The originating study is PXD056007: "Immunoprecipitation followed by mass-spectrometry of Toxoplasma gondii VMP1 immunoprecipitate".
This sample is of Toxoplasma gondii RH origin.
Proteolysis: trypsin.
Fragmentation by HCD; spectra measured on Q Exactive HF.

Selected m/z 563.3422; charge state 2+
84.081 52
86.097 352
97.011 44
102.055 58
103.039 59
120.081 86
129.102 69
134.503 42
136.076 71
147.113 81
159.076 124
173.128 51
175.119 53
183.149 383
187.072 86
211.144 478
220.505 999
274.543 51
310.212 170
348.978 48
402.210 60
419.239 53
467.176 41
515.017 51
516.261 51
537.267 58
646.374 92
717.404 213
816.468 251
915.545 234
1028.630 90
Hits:
- PLVVAINPFR (confidence 99%)
Modifications: none | Calculated mass: 1124.6706 Da | Explained intensity: 56%
Peak labels: 211.144 -> b(2); 183.149 -> a(2); 86.097 -> imm. L/I; 816.468 -> y(7); 915.545 -> y(8); 717.404 -> y(6); 310.212 -> b(3); 646.374 -> y(5); 1028.630 -> y(9); 120.081 -> imm. F; 402.210 -> y(3)-17; 419.239 -> y(3); 175.119 -> y(1); 516.261 -> y(4)-17